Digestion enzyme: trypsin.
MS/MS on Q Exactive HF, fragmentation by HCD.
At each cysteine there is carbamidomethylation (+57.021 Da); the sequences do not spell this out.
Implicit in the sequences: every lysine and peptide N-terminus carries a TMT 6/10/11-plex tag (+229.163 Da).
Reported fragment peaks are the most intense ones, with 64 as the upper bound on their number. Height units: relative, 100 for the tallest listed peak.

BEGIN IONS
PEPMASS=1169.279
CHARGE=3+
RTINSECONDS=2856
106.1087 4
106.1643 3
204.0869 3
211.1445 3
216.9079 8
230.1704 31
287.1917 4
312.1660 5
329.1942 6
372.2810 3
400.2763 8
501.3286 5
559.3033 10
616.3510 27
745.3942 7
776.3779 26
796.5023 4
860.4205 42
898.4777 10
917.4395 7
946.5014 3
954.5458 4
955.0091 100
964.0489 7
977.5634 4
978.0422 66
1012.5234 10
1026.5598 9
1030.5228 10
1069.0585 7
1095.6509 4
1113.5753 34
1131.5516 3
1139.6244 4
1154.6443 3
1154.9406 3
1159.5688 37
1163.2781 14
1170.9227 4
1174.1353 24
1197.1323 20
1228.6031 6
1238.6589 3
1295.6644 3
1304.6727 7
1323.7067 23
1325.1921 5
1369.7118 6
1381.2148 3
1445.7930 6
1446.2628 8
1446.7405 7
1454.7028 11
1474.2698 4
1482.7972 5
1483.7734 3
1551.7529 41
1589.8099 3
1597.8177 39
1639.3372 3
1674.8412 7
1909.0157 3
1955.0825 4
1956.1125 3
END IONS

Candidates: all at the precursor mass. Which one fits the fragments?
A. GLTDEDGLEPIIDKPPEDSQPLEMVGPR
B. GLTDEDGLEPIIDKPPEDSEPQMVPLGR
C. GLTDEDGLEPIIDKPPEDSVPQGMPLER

Option A. Ion types: b and y; matched: 34 for A, 30 for B and 30 for C.

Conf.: very strong
Ion assignments:
y15++ 955.0091
b14++ 978.0422
b6 860.4205
y14 1551.7529
b13 1597.8177
b9 1159.5688
y10 1113.5753
tag ion 230.1704
b4 616.3510
y14++ 776.3779
y19++ 1174.1353
y22++ 1323.7067
b18++ 1197.1323
p-H2O+++ 1163.2781
y13 1454.7028
y8 898.4777
y5 559.3033
b8 1030.5228
y16++ 1012.5234
b2 400.2763
y17++ 1069.0585
b5 745.3942
b7 917.4395
b20++ 1304.6727
y3 329.1942
b11 1369.7118
y11 1228.6031
y3-NH3 312.1660
b12 1482.7972
b3 501.3286
b17++ 1139.6244
b23++ 1474.2698
b14 1955.0825
b1 287.1917
y15 1909.0157
y20++ 1238.6589
b20-H2O++ 1295.6644
a2 372.2810
y23++ 1381.2148
y15-NH3++ 946.5014
int PI 211.1445